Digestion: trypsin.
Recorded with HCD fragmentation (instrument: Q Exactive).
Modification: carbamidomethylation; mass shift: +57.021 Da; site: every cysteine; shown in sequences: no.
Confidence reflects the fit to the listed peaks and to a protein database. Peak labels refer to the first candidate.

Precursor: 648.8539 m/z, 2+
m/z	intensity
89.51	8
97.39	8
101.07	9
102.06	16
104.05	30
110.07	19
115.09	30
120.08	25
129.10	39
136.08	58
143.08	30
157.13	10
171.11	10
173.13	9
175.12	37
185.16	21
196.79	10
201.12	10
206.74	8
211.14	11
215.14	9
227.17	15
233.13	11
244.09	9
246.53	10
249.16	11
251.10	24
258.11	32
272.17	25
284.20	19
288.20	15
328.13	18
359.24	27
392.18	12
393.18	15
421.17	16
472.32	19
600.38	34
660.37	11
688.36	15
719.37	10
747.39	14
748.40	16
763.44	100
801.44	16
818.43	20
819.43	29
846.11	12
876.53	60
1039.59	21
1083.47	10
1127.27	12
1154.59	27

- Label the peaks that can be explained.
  {"175.12": "y1 +R", "288.20": "y2 +L", "359.24": "y3 +A", "472.32": "y4 +L", "600.38": "y5 +Q", "763.44": "y6 +Y", "876.53": "y7 +L", "1039.59": "y8 +Y", "143.08": "b2 +AA", "258.11": "b3 +D", "421.17": "b4 +Y", "115.09": "a2", "393.18": "a4", "392.18": "int DYL", "101.07": "imm Q", "136.08": "imm Y"}

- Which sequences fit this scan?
  AADYLYQLALR
Certainty: 99%

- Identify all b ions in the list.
  b2, b3 and b4.

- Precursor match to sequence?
  m/z calculated: 648.8510. Resulting error: +4.5 ppm.